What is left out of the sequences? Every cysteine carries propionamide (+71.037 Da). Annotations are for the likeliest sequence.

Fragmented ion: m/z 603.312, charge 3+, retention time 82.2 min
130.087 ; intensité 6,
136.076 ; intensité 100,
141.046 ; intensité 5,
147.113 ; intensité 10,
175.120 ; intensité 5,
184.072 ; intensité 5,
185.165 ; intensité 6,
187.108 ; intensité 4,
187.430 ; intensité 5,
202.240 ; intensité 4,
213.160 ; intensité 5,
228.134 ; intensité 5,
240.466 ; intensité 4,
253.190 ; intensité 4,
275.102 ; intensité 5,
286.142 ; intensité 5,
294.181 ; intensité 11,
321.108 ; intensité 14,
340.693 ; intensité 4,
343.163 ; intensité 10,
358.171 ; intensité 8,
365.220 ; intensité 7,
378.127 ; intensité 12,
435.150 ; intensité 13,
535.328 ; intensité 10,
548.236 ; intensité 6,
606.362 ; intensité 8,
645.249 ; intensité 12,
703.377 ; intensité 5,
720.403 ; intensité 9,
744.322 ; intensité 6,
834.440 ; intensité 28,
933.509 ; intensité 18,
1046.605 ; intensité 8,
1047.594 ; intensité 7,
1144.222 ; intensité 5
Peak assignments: y1 +K at 147.113; y2 +F at 294.181; y3 +A at 365.220; y5 +GI at 535.328; y6 +A at 606.362; y7 +N at 720.403; y8 +N at 834.440; y9 +V at 933.509; y10 +L at 1046.605; b2 +(fo)-EY at 321.108; b3 +G at 378.127; b4 +G at 435.150; b5 +L at 548.236; y1-NH3 at 130.087; y7-NH3 at 703.377; b6-H2O at 645.249; b7-H2O at 744.322; internal VL-CO at 185.165; internal VL at 213.160; internal GGL at 228.134; internal GLD at 286.142; internal GGLD at 343.163; imm Y at 136.076
Suggested sequence: (fo)-EYGGLDVLVNNAGIAFK (0.90)
Mods: formylation on the N-terminus
Molecular formula: C82H126N20O26
Calculated mass: 1806.9152 Da
Share of listed intensity explained: 83%
Backbone bonds with an ion: 13 of 16
Source protein: Carbonyl reductase [NADPH] 1 (CBR1, Q3SZD7)
Measured neutral mass: 1806.914 Da
Order taken from the database: E1-Y2, D6-V7, G13-I14

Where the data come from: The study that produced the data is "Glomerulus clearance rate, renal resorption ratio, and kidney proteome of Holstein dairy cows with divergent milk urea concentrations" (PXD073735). Sample organism: Bos taurus. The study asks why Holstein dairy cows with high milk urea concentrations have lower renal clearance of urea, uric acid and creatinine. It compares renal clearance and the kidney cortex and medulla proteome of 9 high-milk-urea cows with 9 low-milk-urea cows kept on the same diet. Experimental condition: strain: German Holstein; material: kidney cortex and medulla; medium: total mixed ration, 15% crude protein. Cleaved with trypsin. Spectrometer: Q Exactive HF.